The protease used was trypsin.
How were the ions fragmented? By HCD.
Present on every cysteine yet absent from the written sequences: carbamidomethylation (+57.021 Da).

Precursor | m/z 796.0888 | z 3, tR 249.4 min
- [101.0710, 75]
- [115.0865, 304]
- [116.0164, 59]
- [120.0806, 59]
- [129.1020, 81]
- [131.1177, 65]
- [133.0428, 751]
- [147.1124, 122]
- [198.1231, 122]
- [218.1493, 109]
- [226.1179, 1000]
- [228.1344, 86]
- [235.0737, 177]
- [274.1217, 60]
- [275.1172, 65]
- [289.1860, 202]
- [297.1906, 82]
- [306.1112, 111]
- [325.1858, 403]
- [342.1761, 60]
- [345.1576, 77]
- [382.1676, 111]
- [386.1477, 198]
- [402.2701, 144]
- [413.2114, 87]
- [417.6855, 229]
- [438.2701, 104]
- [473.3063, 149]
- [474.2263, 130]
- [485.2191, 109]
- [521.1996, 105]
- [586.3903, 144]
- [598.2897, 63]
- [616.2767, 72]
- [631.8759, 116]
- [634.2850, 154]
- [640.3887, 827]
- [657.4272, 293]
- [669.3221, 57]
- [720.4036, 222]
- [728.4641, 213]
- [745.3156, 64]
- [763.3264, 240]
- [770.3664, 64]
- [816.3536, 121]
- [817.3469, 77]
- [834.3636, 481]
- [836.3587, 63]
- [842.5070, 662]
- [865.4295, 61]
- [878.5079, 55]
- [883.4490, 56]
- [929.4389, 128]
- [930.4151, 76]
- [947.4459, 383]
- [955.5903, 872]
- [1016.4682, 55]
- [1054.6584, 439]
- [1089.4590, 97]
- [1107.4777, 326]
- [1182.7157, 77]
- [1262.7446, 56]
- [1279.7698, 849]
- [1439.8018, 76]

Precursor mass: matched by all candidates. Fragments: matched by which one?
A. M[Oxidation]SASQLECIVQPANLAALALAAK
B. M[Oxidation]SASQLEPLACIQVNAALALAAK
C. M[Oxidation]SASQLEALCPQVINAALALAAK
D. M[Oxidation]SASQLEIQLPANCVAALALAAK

Answer: C

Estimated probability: 99%
Identified fragments: imm(Q) (101.07) | y_1-H2O (129.10) | imm(C(cam)) (133.04) | y_1 (147.11) | int. PQ-CO (198.12) | y_2 (218.15) | int. PQ (226.12) | int. QV (228.13) | b_2 (235.07) | int. LC (274.12) | y_3 (289.19) | b_3 (306.11) | int. PQV (325.19) | int. ALC (345.16) | int. CPQ (386.15) | y_4 (402.27) | int. PQVI (438.27) | y_5 (473.31) | int. CPQV (485.22) | b_5 (521.20) | y_6 (586.39) | b_6-H2O (616.28) | y_13-NH3(2+) (631.88) | b_6 (634.29) | y_13(2+) (640.39) | y_7 (657.43) | y_14(2+) (720.40) | y_8 (728.46) | b_7-H2O (745.32) | b_7 (763.33) | b_8-CH4SO (770.37) | b_8-H2O (816.35) | b_8 (834.36) | y_9 (842.51) | b_9-CH4SO (883.45) | b_9-H2O (929.44) | b_9-NH3 (930.42) | b_9 (947.45) | y_10 (955.59) | y_11 (1054.66) | b_10-H2O (1089.46) | b_10 (1107.48) | y_12 (1182.72) | y_13-NH3 (1262.74) | y_13 (1279.77) | y_14 (1439.80)